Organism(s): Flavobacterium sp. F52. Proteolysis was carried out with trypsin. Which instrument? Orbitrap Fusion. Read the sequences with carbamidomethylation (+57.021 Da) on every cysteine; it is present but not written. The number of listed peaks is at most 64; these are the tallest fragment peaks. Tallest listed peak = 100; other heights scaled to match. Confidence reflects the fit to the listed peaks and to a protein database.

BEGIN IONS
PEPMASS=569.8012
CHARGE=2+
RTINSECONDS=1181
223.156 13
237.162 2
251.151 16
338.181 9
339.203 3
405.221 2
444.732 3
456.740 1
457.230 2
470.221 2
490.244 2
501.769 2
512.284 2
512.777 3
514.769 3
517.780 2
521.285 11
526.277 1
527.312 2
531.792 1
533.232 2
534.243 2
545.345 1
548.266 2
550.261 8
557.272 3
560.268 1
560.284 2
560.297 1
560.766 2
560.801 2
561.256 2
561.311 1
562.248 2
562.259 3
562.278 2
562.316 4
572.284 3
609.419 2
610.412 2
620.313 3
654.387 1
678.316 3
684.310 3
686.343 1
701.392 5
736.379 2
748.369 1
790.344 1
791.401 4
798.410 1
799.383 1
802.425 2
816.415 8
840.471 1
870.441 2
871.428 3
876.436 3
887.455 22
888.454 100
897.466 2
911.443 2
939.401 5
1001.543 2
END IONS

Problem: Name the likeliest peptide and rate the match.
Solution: HLPIQPDYR 0.99

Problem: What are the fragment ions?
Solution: a2 223.156, b2 251.151, y2 338.181, int(PIQ) 339.203, y7++ 444.732, y4-NH3 533.232, y4 550.261, parent-H2O++ 560.801, y5 678.316, y6 791.401, y7-H2O 870.441, y7-NH3 871.428, y7 888.454, y8 1001.543

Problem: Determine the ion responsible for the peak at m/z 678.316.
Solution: m/z: 678.316 | Ion: y5 | Description: the last 5 residues (QPDYR), charge 1+

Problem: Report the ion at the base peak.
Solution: m/z 888.454: y7, the last 7 residues (PIQPDYR), charge 1+.

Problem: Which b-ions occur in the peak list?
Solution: b2.

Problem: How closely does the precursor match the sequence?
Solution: The mass error is -4.6 ppm, as the calculated m/z is 569.8038.